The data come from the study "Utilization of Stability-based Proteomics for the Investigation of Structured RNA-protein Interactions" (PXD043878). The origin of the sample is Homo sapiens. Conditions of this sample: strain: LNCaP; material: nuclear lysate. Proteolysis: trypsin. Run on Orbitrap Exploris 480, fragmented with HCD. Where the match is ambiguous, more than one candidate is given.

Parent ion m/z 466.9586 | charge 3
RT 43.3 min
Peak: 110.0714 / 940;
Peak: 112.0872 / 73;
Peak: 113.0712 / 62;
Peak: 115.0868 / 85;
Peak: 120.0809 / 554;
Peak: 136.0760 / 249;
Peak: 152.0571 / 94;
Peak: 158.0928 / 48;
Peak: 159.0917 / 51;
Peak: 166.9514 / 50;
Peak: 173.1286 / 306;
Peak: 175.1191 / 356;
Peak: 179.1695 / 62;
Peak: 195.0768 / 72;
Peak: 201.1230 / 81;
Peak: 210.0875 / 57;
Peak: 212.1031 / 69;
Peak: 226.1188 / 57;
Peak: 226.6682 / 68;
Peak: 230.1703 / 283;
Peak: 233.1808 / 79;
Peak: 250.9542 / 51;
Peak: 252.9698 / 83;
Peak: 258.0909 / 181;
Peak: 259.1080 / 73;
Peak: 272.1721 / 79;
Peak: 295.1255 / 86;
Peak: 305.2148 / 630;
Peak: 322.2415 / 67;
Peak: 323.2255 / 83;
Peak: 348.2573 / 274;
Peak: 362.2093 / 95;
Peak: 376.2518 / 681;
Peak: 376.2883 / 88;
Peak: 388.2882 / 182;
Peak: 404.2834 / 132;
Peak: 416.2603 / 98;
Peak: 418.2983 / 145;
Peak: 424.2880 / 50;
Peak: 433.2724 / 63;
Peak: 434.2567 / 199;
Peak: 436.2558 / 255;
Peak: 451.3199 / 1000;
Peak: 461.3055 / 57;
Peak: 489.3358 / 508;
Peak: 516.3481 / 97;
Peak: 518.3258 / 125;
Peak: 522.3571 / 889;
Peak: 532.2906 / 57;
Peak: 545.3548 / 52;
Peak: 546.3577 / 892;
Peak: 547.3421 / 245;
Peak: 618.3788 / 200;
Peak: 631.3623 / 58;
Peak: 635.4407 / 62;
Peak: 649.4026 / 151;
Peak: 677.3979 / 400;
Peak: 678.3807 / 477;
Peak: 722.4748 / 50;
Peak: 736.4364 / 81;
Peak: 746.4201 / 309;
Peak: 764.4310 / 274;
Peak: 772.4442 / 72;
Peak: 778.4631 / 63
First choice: [TMTpro]-AIGMSLAK[TMTpro]
Confidence: firm, 99%
Molecular formula: C50[13C]14H113N11[15N]4O16S
Share of listed intensity explained: 46%
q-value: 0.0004
Organism: Homo sapiens
Measured neutral mass: 1397.854 Da
Fragment assignments:
Peak: 110.0714 / 940 ?;
Peak: 112.0872 / 73 ?;
Peak: 113.0712 / 62 ?;
Peak: 115.0868 / 85 ?;
Peak: 120.0809 / 554 ?;
Peak: 136.0760 / 249 ?;
Peak: 152.0571 / 94 ?;
Peak: 158.0928 / 48 ?;
Peak: 159.0917 / 51 ?;
Peak: 166.9514 / 50 ?;
Peak: 173.1286 / 306 ?;
Peak: 175.1191 / 356 ?;
Peak: 179.1695 / 62 ?;
Peak: 195.0768 / 72 ?;
Peak: 201.1230 / 81 ?;
Peak: 210.0875 / 57 ?;
Peak: 212.1031 / 69 ?;
Peak: 226.1188 / 57 ?;
Peak: 226.6682 / 68 ?;
Peak: 230.1703 / 283 ?;
Peak: 233.1808 / 79 ?;
Peak: 250.9542 / 51 ?;
Peak: 252.9698 / 83 ?;
Peak: 258.0909 / 181 ?;
Peak: 259.1080 / 73 ?;
Peak: 272.1721 / 79 ?;
Peak: 295.1255 / 86 ?;
Peak: 305.2148 / 630 cleaved tag;
Peak: 322.2415 / 67 ?;
Peak: 323.2255 / 83 ?;
Peak: 348.2573 / 274 a1;
Peak: 362.2093 / 95 ?;
Peak: 376.2518 / 681 b1;
Peak: 376.2883 / 88 ?;
Peak: 388.2882 / 182 ?;
Peak: 404.2834 / 132 ?;
Peak: 416.2603 / 98 ?;
Peak: 418.2983 / 145 ?;
Peak: 424.2880 / 50 ?;
Peak: 433.2724 / 63 ?;
Peak: 434.2567 / 199 ?;
Peak: 436.2558 / 255 ?;
Peak: 451.3199 / 1000 y1;
Peak: 461.3055 / 57 ?;
Peak: 489.3358 / 508 b2;
Peak: 516.3481 / 97 ?;
Peak: 518.3258 / 125 ?;
Peak: 522.3571 / 889 y2;
Peak: 532.2906 / 57 ?;
Peak: 545.3548 / 52 ?;
Peak: 546.3577 / 892 b3;
Peak: 547.3421 / 245 ?;
Peak: 618.3788 / 200 ?;
Peak: 631.3623 / 58 ?;
Peak: 635.4407 / 62 y3;
Peak: 649.4026 / 151 a4;
Peak: 677.3979 / 400 b4;
Peak: 678.3807 / 477 ?;
Peak: 722.4748 / 50 y4;
Peak: 736.4364 / 81 a5;
Peak: 746.4201 / 309 b5-H2O;
Peak: 764.4310 / 274 b5;
Peak: 772.4442 / 72 ?;
Peak: 778.4631 / 63 ?